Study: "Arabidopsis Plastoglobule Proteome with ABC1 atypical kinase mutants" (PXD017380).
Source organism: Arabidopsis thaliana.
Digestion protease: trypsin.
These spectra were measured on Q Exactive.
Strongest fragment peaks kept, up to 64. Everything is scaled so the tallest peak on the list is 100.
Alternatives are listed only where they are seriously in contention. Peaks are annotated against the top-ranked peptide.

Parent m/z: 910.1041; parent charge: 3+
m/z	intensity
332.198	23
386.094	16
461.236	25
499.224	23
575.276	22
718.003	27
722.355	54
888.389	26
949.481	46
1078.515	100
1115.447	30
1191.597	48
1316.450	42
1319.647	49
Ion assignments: 332.20 -> y3+ | 461.24 -> y4+ | 575.28 -> y5+ | 722.36 -> y6+ | 949.48 -> y8+ | 1078.52 -> y9+ | 1191.60 -> y10+ | 1319.65 -> b12+
Hits:
1. LYVGNLSWGVDDM[Oxidation]ALENLFNEQGK (fairly confident, 90%)
Mods: oxidation on M13; Explained intensity: 69%; Observed mass: 2727.290 Da; Residues the ladder does not order: L1-D12, M13-A14, N17-L18, Q22-K24